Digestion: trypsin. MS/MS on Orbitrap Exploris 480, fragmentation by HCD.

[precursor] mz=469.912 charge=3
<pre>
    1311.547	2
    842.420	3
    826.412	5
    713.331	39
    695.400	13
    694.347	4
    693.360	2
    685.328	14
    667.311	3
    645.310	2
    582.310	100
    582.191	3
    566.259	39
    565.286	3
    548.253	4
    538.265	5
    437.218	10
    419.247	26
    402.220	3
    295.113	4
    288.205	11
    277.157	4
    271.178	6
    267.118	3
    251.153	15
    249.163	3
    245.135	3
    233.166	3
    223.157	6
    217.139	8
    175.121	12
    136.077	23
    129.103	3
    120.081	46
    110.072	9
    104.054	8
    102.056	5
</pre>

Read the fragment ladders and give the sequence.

From precursor m/z 469.912 and charge 3+, the neutral mass comes to 1406.714 Da.

y series | from C-terminus | start H2O + H+ (19.018):
y1 175.121: +156.103 = R
y2 288.205: +113.084 = L/I
y3 419.247: +131.042 = M
y4 582.310: +163.063 = Y
y5 695.400: +113.090 = L/I
Beyond the last y ion, up to the whole peptide (MH+): 712.32 = residues not identified by this step

b ions in order from the N-terminus, measured from a proton (1.007):
b2 251.153: +250.146 = a gap that may be H + L/I (this step gives no order)
b ion 437.218: +186.065 = a gap that may be W, or A + D, or E + G (this step gives no order)
b ion 566.259: +129.041 = E
b ion 713.331: +147.072 = F
b ion 826.412: +113.081 = L/I

These steps get as far as [gap 250.146][gap 186.065]EFLYMLR, leaving the gaps open. Each L may be isoleucine.

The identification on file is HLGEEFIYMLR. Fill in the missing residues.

Gap 250.146 -> HL (250.143)
Gap 186.065 -> GE (186.064)
Total: 1406.702 Da calculated, 1406.714 Da from the precursor.

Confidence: 99%
What each peak is:
582.31	y4
120.08	imm. F
566.26	b5
713.33	b6
419.25	y3
136.08	imm. Y
251.15	b2
695.40	y5
175.12	y1
288.21	y2
437.22	b4
110.07	imm. H
217.14	internal-ML-CO
104.05	imm. M
223.16	a2
271.18	y2-NH3
538.27	a5
826.41	b7
102.06	imm. E
548.25	b5-H2O
295.11	internal-YM
277.16	internal-IY
565.29	y4-NH3
267.12	internal-YM-CO
402.22	y3-NH3
245.14	internal-ML
249.16	internal-IY-CO